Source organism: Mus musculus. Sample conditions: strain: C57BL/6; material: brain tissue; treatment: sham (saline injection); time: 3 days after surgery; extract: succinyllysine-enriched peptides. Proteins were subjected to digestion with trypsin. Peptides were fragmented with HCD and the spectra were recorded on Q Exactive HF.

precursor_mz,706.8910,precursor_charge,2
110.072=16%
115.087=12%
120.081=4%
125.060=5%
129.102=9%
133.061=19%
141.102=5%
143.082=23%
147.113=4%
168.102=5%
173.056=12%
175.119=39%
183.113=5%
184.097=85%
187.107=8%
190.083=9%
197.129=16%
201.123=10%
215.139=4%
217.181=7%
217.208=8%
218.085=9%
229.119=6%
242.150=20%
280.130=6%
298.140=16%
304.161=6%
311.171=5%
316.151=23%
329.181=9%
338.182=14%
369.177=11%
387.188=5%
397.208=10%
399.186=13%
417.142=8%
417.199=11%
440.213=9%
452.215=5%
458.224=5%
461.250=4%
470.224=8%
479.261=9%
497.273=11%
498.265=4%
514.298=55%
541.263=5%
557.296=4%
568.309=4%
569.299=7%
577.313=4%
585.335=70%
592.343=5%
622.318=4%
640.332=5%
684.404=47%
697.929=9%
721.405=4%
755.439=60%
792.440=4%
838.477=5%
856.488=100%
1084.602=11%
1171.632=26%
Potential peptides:
* AAVSK(succ)TAVAPIER (90%)
Mass error: +0.3 ppm
Bond coverage: 10 of 12
Peptide ends: one end was not made by the enzyme
Labelled peaks:
856.49  y8
585.34  y5
755.44  y7
514.30  y4
684.40  y6
175.12  y1
1171.63  y10
143.08  b2
316.15  internal SK(succ)
242.15  b3
298.14  internal SK(succ)-H2O
399.19  internal SK(succ)T-H2O
115.09  a2
497.27  y4-NH3
1084.60  y9
417.20  internal SK(succ)T
329.18  b4
187.11  internal VS
304.16  y2
838.48  y8-H2O
311.17  b4-H2O
640.33  b6-H2O
577.31  y10-H2O²⁺
557.30  b5
568.31  y5-NH3